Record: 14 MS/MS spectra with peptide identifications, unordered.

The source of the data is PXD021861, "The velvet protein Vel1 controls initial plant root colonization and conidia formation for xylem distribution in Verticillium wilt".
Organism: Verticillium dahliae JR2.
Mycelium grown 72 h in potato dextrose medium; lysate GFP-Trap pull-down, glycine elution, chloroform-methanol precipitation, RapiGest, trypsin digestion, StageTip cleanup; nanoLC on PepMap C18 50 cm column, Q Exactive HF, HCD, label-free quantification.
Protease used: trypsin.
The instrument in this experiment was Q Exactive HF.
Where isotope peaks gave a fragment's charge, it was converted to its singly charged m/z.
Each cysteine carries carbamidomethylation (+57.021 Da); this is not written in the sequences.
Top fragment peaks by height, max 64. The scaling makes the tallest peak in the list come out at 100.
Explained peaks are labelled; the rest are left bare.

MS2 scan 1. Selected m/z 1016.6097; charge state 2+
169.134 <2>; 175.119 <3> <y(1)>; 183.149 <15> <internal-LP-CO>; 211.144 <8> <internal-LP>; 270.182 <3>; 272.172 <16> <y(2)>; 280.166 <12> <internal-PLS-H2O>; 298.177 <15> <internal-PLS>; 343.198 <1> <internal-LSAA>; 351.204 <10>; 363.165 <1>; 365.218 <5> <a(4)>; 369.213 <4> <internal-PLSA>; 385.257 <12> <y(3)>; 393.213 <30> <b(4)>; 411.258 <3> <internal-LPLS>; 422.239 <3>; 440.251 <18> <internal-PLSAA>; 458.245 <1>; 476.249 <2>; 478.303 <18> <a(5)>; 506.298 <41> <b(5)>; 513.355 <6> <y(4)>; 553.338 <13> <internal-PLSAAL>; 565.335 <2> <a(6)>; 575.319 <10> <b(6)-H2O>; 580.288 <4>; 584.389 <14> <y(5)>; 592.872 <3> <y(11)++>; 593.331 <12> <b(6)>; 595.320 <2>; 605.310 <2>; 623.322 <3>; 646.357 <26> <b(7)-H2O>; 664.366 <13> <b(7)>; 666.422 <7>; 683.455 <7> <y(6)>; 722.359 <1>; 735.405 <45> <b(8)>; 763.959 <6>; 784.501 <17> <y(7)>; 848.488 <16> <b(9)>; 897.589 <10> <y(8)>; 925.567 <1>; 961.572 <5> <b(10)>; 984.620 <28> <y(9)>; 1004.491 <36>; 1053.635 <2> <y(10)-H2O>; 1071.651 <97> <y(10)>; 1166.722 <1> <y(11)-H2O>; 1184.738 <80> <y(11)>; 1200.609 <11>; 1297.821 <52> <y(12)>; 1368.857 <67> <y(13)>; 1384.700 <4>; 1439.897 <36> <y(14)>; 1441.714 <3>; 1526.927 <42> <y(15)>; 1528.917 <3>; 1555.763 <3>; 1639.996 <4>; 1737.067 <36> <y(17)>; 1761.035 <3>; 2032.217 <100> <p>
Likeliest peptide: [Gln->pyro-Glu]-QALPLSAALLSSLTVAKLPR [99%]

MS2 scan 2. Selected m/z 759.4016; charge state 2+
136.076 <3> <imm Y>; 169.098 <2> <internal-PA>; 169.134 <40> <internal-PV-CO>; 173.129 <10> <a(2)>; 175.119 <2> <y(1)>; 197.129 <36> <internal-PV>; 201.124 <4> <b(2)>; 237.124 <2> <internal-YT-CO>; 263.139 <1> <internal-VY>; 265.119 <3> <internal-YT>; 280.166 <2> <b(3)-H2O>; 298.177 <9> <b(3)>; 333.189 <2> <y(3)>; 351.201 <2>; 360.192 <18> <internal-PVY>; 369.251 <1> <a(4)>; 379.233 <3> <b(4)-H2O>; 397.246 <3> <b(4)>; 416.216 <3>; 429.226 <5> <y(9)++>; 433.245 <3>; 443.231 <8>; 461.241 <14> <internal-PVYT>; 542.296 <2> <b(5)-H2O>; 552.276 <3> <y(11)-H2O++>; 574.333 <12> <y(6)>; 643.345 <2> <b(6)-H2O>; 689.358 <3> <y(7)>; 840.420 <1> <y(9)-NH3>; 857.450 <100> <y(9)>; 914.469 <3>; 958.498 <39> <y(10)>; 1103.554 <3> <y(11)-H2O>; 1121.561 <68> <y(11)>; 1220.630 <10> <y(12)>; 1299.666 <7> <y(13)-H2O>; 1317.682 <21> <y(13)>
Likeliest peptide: SLPVYTPADAAVASR [99%]

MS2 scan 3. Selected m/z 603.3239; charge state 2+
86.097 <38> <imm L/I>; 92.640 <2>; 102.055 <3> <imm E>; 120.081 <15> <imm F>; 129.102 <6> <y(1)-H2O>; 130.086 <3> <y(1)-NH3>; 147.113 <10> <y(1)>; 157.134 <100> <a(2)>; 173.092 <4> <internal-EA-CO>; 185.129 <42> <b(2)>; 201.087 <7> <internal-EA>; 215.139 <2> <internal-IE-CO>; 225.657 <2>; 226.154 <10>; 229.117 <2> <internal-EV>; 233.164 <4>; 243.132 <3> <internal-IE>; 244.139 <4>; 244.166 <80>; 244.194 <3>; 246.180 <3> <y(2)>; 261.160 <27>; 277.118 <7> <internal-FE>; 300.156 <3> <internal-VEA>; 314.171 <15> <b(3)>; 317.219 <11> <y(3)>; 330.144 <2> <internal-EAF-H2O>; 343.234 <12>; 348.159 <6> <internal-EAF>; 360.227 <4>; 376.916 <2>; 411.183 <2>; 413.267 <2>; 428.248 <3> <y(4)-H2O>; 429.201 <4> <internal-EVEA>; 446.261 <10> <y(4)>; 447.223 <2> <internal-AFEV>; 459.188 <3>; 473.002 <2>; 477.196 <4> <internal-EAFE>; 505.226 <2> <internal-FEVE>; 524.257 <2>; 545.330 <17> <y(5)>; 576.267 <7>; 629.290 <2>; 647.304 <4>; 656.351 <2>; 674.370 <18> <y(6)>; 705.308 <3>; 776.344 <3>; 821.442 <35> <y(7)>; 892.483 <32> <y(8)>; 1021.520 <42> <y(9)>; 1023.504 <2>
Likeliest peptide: AIEAFEVEAVK [99%]

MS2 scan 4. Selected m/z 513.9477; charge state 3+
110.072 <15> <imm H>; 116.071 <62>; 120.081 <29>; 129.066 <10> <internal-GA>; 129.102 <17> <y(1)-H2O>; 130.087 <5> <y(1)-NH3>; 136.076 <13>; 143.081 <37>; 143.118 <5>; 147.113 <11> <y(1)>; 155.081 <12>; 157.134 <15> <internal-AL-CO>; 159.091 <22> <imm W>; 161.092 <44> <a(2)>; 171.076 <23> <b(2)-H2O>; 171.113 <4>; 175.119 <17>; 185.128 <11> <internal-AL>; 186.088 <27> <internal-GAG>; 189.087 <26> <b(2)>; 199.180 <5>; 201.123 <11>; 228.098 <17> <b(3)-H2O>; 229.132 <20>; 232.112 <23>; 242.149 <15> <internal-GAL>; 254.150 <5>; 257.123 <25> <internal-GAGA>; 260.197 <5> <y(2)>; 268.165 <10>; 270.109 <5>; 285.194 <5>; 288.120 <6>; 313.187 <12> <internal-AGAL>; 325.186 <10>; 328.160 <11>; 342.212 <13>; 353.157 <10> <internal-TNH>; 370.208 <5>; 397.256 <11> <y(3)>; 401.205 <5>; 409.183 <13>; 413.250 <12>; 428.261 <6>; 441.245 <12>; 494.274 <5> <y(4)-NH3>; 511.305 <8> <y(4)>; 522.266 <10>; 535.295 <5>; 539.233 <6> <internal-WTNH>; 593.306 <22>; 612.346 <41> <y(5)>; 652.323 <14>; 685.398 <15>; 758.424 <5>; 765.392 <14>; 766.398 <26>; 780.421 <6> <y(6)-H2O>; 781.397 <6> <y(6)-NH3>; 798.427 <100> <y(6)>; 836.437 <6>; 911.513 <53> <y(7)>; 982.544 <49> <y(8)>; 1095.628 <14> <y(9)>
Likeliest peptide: STGAGALAIWTNHLK [99%]

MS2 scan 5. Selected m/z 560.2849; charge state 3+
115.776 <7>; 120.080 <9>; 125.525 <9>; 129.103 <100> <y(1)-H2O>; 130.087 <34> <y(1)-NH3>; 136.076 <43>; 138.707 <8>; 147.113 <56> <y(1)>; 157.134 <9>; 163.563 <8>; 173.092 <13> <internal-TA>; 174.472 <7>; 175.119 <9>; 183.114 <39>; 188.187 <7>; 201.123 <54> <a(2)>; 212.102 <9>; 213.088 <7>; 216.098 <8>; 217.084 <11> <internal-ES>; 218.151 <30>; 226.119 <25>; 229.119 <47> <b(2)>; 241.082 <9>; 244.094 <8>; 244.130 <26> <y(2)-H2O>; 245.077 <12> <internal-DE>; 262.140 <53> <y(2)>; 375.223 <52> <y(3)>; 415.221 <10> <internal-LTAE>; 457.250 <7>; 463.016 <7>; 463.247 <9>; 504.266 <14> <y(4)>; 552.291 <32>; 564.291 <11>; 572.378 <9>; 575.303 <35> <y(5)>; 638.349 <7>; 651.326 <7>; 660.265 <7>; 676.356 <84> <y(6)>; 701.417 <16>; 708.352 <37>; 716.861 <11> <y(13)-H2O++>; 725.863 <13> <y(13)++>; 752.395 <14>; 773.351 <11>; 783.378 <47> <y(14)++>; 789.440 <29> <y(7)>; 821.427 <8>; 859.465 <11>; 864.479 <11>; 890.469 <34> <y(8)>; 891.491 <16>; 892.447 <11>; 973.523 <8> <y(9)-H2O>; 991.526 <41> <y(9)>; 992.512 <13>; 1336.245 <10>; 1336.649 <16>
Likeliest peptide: LDESDKTTLTAEIDK [99%]

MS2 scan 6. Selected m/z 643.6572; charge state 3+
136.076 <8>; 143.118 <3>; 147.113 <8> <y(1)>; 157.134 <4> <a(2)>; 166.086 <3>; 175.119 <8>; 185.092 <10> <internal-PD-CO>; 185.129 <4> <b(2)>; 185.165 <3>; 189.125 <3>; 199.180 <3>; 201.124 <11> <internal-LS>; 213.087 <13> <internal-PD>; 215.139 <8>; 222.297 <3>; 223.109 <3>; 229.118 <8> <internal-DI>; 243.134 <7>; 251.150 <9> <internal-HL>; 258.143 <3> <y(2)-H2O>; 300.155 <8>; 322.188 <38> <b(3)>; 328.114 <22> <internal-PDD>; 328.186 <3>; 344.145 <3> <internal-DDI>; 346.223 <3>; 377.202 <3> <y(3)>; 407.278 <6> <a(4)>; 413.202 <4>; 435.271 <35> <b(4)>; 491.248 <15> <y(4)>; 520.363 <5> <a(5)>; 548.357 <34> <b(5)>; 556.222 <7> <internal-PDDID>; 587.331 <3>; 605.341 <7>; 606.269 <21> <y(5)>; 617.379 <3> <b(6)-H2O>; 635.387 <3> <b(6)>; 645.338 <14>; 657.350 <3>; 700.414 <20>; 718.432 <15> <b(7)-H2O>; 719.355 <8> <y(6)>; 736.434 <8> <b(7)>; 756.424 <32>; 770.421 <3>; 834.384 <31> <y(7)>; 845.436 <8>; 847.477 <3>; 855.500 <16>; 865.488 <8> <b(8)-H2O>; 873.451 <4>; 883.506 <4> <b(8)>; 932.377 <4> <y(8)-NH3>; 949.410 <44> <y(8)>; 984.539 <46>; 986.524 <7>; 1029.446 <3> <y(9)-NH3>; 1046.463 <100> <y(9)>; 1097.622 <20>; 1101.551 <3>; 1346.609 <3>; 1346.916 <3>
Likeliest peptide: IAHLLSTFPDDIDNTEK [99%]

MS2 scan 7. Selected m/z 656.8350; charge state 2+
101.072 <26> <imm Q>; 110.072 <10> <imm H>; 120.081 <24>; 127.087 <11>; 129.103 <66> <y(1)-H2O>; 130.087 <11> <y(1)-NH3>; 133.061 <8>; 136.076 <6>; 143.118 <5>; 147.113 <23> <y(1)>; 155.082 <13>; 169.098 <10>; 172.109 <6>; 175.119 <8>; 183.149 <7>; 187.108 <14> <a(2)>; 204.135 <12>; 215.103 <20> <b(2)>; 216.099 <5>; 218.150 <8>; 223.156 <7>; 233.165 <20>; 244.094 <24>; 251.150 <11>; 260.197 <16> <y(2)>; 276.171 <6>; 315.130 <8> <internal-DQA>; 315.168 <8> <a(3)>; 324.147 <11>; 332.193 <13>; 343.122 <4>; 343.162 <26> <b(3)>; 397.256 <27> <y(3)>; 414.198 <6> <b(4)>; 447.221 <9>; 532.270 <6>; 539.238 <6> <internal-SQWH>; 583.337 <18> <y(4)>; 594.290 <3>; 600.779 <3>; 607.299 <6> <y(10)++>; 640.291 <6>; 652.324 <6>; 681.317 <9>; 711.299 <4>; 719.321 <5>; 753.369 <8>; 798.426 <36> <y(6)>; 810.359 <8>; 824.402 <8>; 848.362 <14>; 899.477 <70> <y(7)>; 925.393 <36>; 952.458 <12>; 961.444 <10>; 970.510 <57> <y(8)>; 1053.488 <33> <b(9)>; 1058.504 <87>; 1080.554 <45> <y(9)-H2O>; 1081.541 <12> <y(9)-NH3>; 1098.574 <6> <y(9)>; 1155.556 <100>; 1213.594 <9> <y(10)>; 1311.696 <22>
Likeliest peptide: VDQATSQWHLK [99%]

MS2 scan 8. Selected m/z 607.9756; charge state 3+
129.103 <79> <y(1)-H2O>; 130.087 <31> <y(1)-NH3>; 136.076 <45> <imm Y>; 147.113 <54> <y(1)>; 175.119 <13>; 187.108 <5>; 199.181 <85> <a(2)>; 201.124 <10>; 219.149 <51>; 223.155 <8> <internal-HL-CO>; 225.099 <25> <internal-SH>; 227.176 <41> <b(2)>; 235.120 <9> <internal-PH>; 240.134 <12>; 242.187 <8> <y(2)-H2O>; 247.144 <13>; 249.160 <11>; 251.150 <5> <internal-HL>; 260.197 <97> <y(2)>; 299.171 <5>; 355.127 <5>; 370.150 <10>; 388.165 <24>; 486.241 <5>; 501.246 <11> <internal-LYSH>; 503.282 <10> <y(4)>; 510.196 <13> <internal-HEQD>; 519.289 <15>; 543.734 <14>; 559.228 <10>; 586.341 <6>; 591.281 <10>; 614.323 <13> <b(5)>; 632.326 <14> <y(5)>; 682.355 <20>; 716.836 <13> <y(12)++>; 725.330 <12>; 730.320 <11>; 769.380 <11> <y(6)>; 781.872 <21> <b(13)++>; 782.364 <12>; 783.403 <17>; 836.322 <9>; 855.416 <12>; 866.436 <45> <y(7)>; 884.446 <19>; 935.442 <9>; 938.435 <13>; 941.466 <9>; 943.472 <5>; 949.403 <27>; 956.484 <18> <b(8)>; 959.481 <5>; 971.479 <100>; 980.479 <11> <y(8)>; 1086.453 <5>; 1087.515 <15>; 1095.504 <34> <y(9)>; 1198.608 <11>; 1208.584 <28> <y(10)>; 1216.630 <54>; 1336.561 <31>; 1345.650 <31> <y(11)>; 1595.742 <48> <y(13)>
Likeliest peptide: ILYSHLDNPHEQDIK [99%]

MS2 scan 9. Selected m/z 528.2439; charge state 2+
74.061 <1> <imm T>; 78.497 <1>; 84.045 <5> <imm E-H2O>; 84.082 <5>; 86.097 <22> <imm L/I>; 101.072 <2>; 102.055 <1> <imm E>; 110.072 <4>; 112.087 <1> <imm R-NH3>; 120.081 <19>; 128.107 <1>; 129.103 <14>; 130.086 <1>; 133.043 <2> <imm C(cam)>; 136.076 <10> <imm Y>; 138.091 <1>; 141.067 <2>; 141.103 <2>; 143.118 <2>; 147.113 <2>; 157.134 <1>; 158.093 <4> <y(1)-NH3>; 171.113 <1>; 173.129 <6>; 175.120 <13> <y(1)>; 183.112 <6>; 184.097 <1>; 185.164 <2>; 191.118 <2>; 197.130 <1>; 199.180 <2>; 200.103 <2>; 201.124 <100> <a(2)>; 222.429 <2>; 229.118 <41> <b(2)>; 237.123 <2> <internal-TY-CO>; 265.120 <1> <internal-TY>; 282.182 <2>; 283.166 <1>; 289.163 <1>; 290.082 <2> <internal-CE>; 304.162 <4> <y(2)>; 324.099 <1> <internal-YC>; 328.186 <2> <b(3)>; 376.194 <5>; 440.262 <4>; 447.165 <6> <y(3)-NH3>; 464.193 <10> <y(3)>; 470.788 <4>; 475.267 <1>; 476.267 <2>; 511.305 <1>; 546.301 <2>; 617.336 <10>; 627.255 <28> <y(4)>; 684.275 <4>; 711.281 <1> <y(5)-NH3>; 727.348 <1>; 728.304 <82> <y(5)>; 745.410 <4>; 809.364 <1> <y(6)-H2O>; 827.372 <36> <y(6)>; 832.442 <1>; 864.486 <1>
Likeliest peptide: DLVTYCER [99%]

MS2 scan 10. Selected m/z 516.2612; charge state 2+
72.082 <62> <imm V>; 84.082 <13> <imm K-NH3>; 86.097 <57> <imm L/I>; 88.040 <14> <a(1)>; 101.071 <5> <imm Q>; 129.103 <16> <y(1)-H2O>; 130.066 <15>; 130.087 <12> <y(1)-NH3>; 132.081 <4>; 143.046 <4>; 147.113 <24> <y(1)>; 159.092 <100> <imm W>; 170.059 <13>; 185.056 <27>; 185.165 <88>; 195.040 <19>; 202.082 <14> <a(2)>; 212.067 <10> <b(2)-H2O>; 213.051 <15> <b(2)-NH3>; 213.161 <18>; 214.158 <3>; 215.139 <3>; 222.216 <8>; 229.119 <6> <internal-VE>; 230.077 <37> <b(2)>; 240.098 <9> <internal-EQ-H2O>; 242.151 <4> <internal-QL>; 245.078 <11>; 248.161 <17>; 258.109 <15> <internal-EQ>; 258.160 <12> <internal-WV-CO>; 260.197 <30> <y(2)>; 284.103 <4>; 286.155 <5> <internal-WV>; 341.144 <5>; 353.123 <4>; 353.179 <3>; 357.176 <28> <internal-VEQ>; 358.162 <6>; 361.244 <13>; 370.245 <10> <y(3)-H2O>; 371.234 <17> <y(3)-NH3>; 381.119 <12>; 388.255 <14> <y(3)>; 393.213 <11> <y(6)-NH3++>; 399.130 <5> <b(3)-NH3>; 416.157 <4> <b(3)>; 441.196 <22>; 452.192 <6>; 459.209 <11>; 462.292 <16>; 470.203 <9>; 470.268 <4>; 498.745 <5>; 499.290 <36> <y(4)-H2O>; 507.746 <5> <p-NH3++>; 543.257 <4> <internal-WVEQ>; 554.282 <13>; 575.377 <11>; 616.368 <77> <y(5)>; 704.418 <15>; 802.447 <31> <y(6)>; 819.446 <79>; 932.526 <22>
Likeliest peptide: DNWVEQLK [99%]

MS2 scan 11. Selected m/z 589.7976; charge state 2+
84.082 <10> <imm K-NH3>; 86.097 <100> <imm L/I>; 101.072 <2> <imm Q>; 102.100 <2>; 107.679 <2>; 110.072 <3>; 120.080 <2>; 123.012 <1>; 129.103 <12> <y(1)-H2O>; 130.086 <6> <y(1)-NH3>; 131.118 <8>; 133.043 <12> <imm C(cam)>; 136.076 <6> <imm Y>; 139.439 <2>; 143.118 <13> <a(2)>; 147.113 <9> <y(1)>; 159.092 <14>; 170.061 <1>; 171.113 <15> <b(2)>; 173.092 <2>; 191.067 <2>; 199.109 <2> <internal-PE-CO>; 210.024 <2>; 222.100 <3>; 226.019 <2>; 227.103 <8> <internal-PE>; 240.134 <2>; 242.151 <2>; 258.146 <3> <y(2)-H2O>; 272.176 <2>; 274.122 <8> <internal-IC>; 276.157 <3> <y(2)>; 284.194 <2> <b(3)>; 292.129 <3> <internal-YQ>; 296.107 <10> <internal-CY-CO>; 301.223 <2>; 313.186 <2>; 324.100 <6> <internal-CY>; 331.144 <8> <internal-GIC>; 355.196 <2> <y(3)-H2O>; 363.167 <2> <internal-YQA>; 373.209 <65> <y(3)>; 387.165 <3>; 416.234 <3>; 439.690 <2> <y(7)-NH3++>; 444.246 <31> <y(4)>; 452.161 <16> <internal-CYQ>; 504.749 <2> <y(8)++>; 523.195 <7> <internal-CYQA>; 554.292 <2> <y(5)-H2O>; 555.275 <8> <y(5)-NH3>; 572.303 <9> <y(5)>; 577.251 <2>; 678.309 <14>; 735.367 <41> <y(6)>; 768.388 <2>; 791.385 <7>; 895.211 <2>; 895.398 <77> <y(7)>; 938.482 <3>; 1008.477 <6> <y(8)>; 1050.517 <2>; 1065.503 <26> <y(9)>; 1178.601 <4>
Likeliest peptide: LGICYQAPEK [99%]

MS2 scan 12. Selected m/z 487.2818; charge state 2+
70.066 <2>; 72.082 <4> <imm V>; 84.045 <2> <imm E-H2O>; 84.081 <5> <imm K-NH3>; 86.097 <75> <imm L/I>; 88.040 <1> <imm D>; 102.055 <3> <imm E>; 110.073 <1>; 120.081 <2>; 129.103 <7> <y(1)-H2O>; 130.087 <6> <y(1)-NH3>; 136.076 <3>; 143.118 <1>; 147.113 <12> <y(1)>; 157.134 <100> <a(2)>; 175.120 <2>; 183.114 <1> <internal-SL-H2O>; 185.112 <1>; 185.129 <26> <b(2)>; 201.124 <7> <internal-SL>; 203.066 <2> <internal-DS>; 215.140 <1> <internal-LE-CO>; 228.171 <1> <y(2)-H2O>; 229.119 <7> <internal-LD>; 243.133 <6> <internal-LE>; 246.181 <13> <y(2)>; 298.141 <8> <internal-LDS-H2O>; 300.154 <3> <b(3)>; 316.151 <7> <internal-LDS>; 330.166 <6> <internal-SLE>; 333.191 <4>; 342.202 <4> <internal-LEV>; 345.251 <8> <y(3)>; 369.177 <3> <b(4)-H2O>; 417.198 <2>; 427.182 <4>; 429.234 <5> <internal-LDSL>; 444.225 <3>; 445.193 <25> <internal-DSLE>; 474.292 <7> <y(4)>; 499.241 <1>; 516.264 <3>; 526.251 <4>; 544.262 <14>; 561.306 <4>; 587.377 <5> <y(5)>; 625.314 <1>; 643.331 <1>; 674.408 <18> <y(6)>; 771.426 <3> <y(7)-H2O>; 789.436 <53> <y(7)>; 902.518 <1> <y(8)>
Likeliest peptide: ALDSLEVVK [99%]

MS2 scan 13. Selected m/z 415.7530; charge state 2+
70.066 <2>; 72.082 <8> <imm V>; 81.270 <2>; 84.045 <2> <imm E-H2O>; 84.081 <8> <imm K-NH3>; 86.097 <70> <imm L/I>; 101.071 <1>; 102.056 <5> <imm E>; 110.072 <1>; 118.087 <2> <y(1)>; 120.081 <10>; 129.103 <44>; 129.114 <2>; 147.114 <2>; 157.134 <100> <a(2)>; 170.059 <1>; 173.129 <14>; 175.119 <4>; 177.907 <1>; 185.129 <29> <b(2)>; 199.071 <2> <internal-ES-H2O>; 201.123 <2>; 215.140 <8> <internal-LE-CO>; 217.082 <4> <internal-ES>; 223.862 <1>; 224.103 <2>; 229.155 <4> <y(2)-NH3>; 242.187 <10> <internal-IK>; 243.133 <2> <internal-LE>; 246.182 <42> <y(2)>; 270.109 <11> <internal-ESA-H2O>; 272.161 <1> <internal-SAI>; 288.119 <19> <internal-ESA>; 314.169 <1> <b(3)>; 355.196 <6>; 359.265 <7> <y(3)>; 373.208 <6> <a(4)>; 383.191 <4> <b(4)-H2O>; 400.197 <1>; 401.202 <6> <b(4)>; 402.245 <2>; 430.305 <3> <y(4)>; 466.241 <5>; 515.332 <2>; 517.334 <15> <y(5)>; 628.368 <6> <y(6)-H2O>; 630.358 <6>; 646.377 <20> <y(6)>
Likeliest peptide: ALESAIKV [99%]

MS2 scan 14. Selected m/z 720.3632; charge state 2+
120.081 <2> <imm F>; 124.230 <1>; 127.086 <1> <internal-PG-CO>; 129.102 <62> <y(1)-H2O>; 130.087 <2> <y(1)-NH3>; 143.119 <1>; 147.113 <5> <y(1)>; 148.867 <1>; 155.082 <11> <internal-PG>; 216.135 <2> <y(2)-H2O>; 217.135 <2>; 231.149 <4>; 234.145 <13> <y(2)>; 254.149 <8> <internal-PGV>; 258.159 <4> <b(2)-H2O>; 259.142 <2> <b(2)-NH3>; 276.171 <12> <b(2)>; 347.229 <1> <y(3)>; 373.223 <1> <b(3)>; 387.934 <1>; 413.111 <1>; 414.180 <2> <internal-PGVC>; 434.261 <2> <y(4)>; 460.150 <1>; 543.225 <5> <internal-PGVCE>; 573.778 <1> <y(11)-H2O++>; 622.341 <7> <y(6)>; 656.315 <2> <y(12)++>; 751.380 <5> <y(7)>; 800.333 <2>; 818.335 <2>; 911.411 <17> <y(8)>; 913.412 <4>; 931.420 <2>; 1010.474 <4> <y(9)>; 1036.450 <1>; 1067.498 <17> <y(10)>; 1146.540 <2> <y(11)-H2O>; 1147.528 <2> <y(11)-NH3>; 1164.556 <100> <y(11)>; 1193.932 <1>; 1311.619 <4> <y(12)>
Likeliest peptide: KFPGVCESTSLSK [99%]